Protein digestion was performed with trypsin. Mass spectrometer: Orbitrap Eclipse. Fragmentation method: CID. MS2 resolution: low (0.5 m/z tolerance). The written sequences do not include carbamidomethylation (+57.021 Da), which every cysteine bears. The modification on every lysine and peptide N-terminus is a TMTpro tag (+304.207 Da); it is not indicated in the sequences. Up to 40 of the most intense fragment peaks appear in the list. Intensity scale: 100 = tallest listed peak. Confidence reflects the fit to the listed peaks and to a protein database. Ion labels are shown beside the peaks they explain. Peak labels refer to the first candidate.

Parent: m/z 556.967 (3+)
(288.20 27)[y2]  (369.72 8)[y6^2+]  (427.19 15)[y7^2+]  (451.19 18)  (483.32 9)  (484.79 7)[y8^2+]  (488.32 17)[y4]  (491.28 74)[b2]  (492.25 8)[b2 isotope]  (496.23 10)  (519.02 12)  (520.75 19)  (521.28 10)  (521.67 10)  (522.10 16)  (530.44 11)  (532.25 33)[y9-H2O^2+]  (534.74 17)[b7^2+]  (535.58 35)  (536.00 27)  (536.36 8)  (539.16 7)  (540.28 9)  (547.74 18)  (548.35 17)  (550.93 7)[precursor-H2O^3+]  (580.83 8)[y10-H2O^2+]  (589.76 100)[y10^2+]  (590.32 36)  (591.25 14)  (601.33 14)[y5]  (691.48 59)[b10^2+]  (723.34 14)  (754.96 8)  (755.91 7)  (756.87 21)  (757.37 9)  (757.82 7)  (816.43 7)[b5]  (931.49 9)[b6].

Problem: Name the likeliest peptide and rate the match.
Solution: {"ADPLDDHLAELR": "confident, 99%"}